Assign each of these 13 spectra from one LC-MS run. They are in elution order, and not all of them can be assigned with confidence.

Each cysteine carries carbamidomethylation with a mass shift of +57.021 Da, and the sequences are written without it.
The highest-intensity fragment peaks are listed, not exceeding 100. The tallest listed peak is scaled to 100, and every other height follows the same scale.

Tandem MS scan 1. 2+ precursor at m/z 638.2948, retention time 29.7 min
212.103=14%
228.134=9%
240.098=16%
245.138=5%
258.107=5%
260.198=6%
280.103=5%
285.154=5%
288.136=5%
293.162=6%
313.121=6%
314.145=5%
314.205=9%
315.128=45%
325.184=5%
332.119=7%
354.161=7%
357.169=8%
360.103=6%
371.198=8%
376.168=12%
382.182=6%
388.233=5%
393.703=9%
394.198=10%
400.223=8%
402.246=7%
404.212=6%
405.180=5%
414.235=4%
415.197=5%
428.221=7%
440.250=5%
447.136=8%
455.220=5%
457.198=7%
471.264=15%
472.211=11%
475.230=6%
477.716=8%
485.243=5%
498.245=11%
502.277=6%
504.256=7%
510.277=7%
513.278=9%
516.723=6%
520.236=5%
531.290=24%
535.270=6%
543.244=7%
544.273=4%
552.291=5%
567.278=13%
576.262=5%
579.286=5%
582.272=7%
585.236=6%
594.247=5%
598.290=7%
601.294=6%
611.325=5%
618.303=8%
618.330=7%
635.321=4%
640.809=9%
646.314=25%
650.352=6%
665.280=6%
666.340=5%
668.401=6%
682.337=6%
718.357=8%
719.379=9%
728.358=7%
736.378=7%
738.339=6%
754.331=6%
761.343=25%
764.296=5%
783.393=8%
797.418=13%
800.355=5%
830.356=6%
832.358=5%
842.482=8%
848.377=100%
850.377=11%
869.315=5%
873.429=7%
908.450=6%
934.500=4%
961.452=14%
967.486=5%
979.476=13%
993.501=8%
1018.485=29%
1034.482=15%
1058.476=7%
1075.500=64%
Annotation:
| m/z | ion |
|---|---|
| 228.134 | int(GGL) |
| 240.098 | b3-H2O |
| 258.107 | b3 |
| 315.128 | b4 |
| 360.103 | int(DDE) |
| 400.223 | a5 |
| 402.246 | y3 |
| 428.221 | b5 |
| 447.136 | int(SDDE) |
| 513.278 | y4-H2O |
| 531.290 | y4 |
| 646.314 | y5 |
| 761.343 | y6 |
| 830.356 | y7-H2O |
| 848.377 | y7 |
| 961.452 | y8 |
| 1018.485 | y9 |
| 1058.476 | y10-NH3 |
| 1075.500 | y10 |
Ranking:
1) (+26)-SSGGLSDDEINR	probable

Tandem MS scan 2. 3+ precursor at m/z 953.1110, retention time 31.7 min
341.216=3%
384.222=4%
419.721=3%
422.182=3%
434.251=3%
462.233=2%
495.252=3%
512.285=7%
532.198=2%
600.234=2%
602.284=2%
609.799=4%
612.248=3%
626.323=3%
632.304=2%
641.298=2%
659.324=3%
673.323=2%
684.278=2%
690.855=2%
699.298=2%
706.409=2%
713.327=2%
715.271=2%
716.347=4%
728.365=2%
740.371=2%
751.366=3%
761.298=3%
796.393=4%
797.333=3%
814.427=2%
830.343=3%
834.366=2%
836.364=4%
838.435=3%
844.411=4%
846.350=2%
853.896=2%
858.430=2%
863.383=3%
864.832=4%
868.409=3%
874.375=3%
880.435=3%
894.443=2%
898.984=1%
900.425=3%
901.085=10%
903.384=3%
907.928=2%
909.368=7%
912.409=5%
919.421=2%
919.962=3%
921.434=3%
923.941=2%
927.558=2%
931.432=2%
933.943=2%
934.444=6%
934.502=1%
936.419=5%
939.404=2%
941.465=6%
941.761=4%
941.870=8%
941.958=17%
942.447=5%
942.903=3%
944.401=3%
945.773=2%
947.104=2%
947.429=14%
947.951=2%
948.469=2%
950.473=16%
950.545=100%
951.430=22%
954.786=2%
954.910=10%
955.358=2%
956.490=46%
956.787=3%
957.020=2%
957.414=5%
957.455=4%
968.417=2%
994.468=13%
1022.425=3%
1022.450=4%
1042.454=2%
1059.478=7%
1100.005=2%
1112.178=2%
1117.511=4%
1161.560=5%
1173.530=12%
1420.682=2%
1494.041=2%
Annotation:
| m/z | ion |
|---|---|
| 384.222 | b4 |
| 495.252 | b5-NH3 |
| 512.285 | b5 |
| 609.799 | y10++ |
| 626.323 | b6 |
| 659.324 | y11++ |
| 716.347 | y12++ |
| 740.371 | b7 |
| 863.383 | y24+++ |
| 880.435 | y16++ |
| 900.425 | y7-NH3 |
| 947.104 | prec-H2O+++ |
| 947.429 | prec-NH3+++ |
| 1059.478 | y20++ |
| 1173.530 | y22++ |
Ranking:
1) GVLNQNNEN(deam)GGGEAANVSVDNKEEIER	likely
2) GVLNQNN(deam)ENGGGEAANVSVDNKEEIER	unlikely

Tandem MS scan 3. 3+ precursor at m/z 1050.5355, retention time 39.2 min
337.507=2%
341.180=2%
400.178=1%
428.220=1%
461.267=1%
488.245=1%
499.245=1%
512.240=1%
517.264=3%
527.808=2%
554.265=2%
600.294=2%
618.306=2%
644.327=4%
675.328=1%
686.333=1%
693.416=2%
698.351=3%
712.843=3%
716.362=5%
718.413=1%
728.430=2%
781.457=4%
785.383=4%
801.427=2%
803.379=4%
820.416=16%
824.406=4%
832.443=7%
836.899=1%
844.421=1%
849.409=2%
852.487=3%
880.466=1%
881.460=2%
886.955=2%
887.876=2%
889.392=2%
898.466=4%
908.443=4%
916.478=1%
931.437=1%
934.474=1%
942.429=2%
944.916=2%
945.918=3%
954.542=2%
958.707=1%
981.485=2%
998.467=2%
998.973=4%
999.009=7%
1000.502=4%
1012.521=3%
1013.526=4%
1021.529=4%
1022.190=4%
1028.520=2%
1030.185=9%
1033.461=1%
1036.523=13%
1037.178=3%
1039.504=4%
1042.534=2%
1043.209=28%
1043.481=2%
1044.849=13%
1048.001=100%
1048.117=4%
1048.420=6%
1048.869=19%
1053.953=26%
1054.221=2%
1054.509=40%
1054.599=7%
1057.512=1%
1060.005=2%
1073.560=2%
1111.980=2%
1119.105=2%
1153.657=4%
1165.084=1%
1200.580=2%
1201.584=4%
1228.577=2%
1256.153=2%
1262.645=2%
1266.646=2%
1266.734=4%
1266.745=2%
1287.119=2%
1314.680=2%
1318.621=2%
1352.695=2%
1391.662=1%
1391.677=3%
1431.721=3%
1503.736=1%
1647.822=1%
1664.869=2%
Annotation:
| m/z | ion |
|---|---|
| 341.180 | b4-H2O |
| 428.220 | b5-H2O |
| 499.245 | b6-H2O |
| 517.264 | b6 |
| 527.808 | y10++ |
| 600.294 | b7-H2O |
| 618.306 | b7 |
| 675.328 | b8 |
| 781.457 | y7 |
| 852.487 | y8 |
| 1044.849 | prec-NH3+++ |
| 1054.599 | y10 |
| 1073.560 | y20++ |
| 1153.657 | y11 |
| 1165.084 | y22-NH3++ |
| 1266.646 | y24++ |
| 1266.745 | y12 |
| 1352.695 | y26++ |
| 1431.721 | y28++ |
Ranking:
1) VTSASATGESLTSEQQNGLLVTTASPHSLLK with a sodium ion in place of a proton (+21.982 Da); the site is not settled	possible

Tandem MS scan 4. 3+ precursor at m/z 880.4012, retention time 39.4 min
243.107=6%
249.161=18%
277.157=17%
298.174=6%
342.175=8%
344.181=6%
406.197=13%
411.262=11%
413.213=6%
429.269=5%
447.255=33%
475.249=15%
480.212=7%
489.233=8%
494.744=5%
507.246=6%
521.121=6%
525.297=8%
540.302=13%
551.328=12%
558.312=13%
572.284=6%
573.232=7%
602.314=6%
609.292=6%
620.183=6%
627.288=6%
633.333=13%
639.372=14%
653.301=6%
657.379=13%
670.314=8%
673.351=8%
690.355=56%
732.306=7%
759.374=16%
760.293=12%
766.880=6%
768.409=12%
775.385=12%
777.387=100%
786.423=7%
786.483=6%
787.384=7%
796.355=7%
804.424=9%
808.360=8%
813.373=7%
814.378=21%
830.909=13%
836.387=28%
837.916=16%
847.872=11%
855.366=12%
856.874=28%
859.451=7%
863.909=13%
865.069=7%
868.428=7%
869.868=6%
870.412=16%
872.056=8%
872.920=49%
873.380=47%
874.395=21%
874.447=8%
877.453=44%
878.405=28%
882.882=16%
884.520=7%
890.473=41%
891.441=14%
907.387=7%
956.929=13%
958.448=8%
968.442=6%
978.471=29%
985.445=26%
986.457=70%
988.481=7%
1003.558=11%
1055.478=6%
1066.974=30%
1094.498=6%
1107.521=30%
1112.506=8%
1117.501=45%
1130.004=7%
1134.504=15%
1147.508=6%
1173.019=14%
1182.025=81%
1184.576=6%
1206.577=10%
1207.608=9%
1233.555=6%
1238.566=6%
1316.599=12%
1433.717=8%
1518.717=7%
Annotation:
| m/z | ion |
|---|---|
| 249.161 | a2 |
| 277.157 | b2 |
| 344.181 | int(IET) |
| 406.197 | b3 |
| 489.233 | b4-H2O |
| 507.246 | b4 |
| 670.314 | b5 |
| 796.355 | b7-H2O |
| 847.872 | y16-H2O++ |
| 856.874 | y16++ |
| 874.395 | prec-H2O+++ |
| 956.929 | y18++ |
| 985.445 | y19++ |
| 1066.974 | y20++ |
| 1117.501 | y21++ |
| 1173.019 | y22-H2O++ |
| 1182.025 | y22++ |
| 1238.566 | y23++ |
Ranking:
1) YIETYGSLNN(deam)GDHVENAEESLAGR	possible
2) YIETYGSLN(deam)NGDHVENAEESLAGR	unlikely
3) YIETYGSLNNGDHVEN(deam)AEESLAGR	unlikely

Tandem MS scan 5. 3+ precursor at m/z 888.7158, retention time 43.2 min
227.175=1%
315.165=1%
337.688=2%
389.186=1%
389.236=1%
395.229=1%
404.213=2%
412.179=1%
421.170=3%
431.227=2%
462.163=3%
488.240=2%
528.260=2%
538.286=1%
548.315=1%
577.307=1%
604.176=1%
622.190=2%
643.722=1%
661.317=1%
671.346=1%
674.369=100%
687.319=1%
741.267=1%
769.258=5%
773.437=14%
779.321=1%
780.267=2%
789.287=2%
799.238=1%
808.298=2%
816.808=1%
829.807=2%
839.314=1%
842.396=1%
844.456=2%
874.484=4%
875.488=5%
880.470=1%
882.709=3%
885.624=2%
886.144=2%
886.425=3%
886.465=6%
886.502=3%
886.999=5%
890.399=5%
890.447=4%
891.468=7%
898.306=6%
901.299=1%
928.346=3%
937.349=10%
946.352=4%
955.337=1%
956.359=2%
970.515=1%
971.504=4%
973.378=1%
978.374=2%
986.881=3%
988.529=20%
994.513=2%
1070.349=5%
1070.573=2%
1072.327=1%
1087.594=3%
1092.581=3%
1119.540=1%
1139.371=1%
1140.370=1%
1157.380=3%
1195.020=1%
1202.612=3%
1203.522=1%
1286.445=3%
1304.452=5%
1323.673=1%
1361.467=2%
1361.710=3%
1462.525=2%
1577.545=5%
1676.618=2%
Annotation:
| m/z | ion |
|---|---|
| 315.165 | int(VNT) |
| 337.688 | y6++ |
| 389.236 | y3 |
| 421.170 | int(FGTD) |
| 462.163 | b4 |
| 528.260 | int(PSTIE) |
| 604.176 | b5-H2O |
| 622.190 | b5 |
| 674.369 | y6 |
| 741.267 | a6 |
| 769.258 | b6 |
| 773.437 | y7 |
| 874.484 | y8 |
| 882.709 | prec-H2O+++ |
| 898.306 | b7 |
| 955.337 | b8 |
| 970.515 | y9-H2O |
| 971.504 | y9-NH3 |
| 988.529 | y9 |
| 1070.349 | b9 |
| 1070.573 | y10-NH3 |
| 1087.594 | y10 |
| 1139.371 | b10-H2O |
| 1140.370 | b10-NH3 |
| 1157.380 | b10 |
| 1202.612 | y11 |
| 1286.445 | b11-H2O |
| 1304.452 | b11 |
| 1361.467 | b12 |
| 1462.525 | b13 |
| 1577.545 | b14 |
| 1676.618 | b15 |
Ranking:
1) VCN(deam)SCFEGDSFGTDVNTVPSTIEK	probable

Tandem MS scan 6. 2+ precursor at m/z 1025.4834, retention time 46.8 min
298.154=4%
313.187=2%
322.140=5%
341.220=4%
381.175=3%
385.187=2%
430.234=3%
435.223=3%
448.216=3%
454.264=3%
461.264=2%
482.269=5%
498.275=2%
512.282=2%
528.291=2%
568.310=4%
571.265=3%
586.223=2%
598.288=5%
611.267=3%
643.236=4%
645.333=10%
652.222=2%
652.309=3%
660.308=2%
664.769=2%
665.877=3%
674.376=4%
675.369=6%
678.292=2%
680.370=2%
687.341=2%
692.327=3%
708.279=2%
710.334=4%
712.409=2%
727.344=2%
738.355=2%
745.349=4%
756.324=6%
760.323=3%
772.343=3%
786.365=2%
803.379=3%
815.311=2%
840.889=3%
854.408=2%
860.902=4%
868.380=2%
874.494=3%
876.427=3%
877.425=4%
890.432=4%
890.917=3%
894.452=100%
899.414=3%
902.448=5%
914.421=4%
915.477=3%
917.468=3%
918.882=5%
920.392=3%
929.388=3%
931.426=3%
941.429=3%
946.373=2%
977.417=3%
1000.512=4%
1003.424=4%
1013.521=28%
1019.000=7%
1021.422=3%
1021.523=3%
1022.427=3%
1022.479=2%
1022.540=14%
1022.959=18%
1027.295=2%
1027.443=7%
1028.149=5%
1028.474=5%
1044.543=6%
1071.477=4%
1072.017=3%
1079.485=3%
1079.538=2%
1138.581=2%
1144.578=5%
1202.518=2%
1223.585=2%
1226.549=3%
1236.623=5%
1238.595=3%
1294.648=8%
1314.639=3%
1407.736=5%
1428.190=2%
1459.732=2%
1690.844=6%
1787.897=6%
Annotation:
| m/z | ion |
|---|---|
| 298.154 | y3 |
| 381.175 | int(PPGE) |
| 435.223 | int(SAIY) |
| 482.269 | y5 |
| 643.236 | b6 |
| 645.333 | y6 |
| 692.327 | b7-CH4SO |
| 756.324 | b7 |
| 894.452 | y17++ |
| 1044.543 | y10 |
| 1294.648 | y12 |
| 1407.736 | y13 |
| 1690.844 | y16 |
| 1787.897 | y17 |
Ranking:
1) DM(ox)PPGELYSQSAIYIAAAH	probable

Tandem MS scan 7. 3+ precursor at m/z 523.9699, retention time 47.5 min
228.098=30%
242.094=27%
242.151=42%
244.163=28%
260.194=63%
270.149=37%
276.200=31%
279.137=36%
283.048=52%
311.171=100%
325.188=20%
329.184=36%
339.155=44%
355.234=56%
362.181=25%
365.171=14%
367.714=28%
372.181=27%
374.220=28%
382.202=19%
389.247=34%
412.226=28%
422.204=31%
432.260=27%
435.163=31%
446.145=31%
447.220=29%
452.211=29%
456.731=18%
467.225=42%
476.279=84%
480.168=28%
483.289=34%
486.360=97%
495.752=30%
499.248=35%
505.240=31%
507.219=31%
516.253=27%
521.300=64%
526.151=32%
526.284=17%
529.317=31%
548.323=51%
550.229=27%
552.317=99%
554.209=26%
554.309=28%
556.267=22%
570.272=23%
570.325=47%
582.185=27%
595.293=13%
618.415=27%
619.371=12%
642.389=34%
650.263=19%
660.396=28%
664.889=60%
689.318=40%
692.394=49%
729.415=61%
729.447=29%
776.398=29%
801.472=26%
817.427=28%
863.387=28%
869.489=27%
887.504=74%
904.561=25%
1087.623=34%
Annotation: no ion series assigned
Ranking: no confident match

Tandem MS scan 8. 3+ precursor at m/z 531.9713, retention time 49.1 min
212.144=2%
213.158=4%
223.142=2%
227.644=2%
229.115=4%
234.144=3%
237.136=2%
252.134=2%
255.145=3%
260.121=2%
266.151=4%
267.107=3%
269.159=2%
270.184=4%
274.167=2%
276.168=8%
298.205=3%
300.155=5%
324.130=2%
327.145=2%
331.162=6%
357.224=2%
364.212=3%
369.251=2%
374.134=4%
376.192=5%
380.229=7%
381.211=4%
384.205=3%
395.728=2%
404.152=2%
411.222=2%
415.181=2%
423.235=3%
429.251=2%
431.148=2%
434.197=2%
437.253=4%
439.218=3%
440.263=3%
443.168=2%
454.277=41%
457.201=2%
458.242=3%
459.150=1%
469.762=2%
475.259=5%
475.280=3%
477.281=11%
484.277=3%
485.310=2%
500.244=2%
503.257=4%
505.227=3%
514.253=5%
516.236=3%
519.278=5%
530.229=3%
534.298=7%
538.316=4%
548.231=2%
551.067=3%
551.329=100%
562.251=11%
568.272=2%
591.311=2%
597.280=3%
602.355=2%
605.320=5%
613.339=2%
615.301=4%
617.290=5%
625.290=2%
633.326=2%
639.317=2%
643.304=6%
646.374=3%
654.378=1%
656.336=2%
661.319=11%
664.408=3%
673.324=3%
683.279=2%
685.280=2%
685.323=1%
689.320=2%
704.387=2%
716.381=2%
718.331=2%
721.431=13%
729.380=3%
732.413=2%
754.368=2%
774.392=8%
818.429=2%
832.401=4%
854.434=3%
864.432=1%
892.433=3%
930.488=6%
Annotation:
| m/z | ion |
|---|---|
| 213.158 | b2 |
| 227.644 | y4++ |
| 266.151 | int(PPA) |
| 269.159 | y2-NH3 |
| 270.184 | b3 |
| 276.168 | y5++ |
| 300.155 | int(LGE) |
| 357.224 | y3 |
| 381.211 | b4-H2O |
| 437.253 | y4-NH3 |
| 454.277 | y4 |
| 505.227 | int(EFDL) |
| 534.298 | y5-NH3 |
| 551.329 | y5 |
| 633.326 | a6 |
| 643.304 | b6-H2O |
| 661.319 | b6 |
| 664.408 | y6 |
| 721.431 | y7 |
| 774.392 | b7 |
| 930.488 | b9 |
Ranking:
1) VLGEFDLVGIPPAPR(me)	probable

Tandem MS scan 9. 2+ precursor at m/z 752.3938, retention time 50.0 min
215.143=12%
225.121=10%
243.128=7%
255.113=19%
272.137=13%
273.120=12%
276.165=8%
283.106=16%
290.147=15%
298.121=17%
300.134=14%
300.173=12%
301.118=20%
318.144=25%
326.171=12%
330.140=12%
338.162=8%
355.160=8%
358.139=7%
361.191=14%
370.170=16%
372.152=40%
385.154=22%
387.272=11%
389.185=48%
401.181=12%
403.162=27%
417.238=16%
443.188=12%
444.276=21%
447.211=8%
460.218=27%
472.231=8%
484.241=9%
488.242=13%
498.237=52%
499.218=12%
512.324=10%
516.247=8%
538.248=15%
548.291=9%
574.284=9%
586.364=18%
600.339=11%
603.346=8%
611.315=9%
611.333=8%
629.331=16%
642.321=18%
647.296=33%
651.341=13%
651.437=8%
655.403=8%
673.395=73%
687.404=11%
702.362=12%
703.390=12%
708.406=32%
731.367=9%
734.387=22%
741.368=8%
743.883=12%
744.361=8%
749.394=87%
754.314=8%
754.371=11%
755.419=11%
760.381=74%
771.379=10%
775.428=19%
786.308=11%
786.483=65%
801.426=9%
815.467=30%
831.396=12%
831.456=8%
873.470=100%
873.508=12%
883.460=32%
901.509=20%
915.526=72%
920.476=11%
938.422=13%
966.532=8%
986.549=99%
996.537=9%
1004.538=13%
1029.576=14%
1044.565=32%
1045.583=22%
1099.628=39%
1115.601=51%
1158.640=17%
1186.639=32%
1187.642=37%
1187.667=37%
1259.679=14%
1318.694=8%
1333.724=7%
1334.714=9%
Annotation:
| m/z | ion |
|---|---|
| 290.147 | a2 |
| 300.134 | b2-H2O |
| 301.118 | b2-NH3 |
| 318.144 | b2 |
| 361.191 | a3 |
| 372.152 | b3-NH3 |
| 387.272 | y3 |
| 389.185 | b3 |
| 443.188 | b4-NH3 |
| 460.218 | b4 |
| 586.364 | y5 |
| 673.395 | y6 |
| 743.883 | prec-NH3++ |
| 786.483 | y7 |
| 831.396 | b7 |
| 915.526 | y8 |
| 1044.565 | y9 |
| 1115.601 | y10 |
| 1186.639 | y11 |
| 1187.642 | y11 iso1 |
| 1333.724 | y12 |
Ranking:
1) (ac)-QFAAEEISAQVLR	likely

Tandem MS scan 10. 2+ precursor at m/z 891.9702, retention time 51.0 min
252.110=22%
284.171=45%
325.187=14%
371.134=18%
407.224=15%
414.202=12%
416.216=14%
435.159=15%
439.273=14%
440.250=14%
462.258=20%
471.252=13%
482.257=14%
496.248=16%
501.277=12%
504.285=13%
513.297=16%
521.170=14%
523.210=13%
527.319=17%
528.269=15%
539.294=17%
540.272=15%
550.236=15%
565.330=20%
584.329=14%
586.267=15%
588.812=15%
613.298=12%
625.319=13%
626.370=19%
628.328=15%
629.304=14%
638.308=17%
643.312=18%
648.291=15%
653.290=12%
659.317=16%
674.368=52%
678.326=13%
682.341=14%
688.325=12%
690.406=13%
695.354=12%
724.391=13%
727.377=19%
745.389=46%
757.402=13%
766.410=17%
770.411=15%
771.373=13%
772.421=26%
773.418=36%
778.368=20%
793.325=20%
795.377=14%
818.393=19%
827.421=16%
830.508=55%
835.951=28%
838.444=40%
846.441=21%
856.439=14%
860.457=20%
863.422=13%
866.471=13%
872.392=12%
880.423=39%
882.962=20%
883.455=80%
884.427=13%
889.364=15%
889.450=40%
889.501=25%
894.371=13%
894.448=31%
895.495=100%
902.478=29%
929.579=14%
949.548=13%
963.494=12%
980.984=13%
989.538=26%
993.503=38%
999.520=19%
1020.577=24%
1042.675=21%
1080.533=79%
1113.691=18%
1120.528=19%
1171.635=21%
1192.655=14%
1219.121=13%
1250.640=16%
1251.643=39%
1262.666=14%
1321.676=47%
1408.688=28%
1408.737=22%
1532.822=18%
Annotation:
| m/z | ion |
|---|---|
| 252.110 | b2 |
| 757.402 | y15-H2O++ |
| 766.410 | y15++ |
| 830.508 | y8 |
| 882.962 | prec-H2O++ |
| 883.455 | prec-NH3++ |
| 929.579 | y9 |
| 1042.675 | y10 |
| 1113.691 | y11 |
Ranking:
1) NHN(deam)STDALVGLVTTLAR	unlikely

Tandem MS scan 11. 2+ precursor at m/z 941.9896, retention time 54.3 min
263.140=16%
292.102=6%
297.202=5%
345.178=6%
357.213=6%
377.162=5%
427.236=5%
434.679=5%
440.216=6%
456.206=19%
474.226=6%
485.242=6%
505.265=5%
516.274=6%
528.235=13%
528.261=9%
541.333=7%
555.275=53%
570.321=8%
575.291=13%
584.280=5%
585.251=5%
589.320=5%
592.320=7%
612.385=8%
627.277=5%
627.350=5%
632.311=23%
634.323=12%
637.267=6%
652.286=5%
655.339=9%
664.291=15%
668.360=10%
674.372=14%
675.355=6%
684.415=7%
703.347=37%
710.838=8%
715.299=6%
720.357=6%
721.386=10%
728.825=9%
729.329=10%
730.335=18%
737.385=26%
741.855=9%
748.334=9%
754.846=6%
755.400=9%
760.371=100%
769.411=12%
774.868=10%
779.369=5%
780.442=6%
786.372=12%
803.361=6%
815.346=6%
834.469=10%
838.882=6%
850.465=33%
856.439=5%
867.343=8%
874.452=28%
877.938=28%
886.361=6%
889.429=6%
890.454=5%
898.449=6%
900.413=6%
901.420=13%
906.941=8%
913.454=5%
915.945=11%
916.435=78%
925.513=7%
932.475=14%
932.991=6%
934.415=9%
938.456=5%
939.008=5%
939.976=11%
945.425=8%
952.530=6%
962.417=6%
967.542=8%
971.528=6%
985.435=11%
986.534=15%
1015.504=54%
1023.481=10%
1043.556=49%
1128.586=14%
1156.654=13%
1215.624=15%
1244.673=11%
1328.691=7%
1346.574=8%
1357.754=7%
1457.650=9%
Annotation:
| m/z | ion |
|---|---|
| 456.206 | b4 |
| 555.275 | b5 |
| 668.360 | b6 |
| 737.385 | b7-H2O |
| 769.411 | y14-H2O++ |
| 850.465 | b8-H2O |
| 916.435 | y8 |
| 932.991 | prec-H2O++ |
| 967.542 | b9 |
| 1015.504 | y9 |
| 1128.586 | y10 |
| 1215.624 | y11 |
| 1328.691 | y12 |
Ranking:
1) (ac)-VADQVLSIVPTDEDAIR	unlikely

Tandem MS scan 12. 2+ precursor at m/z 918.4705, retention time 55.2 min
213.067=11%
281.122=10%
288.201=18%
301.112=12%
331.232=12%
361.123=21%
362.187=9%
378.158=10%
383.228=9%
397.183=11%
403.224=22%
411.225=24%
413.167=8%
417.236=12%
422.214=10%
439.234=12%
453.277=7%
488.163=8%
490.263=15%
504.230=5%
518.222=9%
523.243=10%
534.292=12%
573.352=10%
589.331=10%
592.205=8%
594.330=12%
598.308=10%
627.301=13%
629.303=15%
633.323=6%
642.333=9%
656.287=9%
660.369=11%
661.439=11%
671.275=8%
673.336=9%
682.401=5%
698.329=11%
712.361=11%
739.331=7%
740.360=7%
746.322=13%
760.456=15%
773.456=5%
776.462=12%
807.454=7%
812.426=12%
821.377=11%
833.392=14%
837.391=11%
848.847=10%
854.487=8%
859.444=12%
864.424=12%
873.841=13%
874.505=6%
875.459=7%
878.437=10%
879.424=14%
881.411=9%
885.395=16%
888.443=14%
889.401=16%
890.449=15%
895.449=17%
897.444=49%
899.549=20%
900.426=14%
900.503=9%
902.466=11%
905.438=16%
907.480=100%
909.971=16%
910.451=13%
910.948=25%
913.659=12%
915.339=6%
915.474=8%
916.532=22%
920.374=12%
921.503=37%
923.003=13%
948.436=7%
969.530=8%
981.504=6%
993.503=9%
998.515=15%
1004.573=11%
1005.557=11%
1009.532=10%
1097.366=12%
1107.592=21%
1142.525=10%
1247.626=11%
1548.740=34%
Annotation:
| m/z | ion |
|---|---|
| 288.201 | y2 |
| 383.228 | a4 |
| 403.224 | y3 |
| 411.225 | b4 |
| 490.263 | y4 |
| 589.331 | y5 |
| 660.369 | y6 |
| 833.392 | b8 |
| 890.449 | y8 |
| 909.971 | prec-NH3++ |
| 1247.626 | b12 |
| 1548.740 | b15 |
Ranking:
1) IPAEIASEIETAVSDLR with a sodium ion in place of a proton (+21.982 Da) (unlocalised)	possible

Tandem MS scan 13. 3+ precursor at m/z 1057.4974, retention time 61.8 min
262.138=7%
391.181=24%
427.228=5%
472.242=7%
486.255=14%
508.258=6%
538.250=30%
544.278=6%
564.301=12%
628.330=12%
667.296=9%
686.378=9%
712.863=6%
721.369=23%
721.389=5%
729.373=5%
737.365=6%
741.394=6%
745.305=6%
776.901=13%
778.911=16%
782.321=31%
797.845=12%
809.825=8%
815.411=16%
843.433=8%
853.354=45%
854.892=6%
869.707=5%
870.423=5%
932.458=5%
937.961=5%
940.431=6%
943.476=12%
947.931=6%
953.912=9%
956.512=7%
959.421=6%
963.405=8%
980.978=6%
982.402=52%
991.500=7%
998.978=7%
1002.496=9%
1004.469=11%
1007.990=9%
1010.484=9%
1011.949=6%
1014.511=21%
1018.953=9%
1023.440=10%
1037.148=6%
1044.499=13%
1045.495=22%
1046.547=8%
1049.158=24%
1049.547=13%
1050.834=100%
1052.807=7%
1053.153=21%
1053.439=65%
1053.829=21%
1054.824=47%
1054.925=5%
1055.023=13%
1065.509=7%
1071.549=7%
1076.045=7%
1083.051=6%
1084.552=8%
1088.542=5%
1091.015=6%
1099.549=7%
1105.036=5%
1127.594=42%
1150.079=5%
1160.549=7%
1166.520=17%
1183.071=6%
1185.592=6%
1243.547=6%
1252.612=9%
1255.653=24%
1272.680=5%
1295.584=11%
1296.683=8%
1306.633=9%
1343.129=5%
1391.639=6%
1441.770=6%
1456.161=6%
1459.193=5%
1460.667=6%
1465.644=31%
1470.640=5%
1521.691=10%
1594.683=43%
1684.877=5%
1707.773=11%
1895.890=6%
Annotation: no ion series assigned
Ranking: not identified

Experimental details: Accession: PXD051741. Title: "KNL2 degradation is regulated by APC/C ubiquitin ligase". Derived from Arabidopsis thaliana. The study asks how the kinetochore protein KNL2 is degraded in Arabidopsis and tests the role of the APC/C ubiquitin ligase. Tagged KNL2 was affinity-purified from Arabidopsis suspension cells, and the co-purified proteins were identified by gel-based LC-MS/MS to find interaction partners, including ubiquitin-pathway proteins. Recorded for this sample: extract: IgG bead affinity purification, in-gel tryptic digest. Enzyme used for proteolysis: trypsin. For these measurements the instrument was maXis.